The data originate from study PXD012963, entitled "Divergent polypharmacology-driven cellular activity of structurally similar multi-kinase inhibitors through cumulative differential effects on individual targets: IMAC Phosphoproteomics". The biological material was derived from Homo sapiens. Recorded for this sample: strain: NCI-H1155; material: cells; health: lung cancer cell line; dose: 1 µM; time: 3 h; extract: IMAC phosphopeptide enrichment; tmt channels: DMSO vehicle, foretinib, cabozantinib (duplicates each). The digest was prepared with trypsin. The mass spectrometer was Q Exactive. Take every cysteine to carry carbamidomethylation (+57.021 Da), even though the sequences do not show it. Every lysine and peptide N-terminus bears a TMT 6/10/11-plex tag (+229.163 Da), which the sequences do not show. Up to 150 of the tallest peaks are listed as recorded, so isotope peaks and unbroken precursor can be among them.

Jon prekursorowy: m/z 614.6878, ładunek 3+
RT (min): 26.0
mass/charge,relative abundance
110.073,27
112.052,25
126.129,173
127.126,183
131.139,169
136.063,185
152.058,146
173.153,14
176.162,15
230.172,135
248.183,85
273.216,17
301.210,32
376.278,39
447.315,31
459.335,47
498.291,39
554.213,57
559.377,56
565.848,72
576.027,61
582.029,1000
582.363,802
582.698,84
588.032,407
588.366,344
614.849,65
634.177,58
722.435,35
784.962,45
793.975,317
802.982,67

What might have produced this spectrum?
{"AQS(+79.97)EAEKLAK": "firm"}

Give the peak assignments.
126.129 (reporter ion), 127.126 (reporter ion), 131.139 (reporter ion), 230.172 (intact tag), 273.216 (a1), 301.210 (b1), 376.278 (y1), 447.315 (y2), 459.335 (y4++), 498.291 (b3-H3PO4), 559.377 (y6++), 582.029 (prec-H3PO4+++), 582.363 (prec-H3PO4+++ 13C), 582.698 (prec-H3PO4+++ 13C2), 722.435 (y9-H3PO4++)

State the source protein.
Moesin (MSN, P26038), residues 382 to 391.

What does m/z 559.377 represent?
Ion y6++ is the peak at m/z 559.377: the last 6 residues (AEKLAK), charge 2+.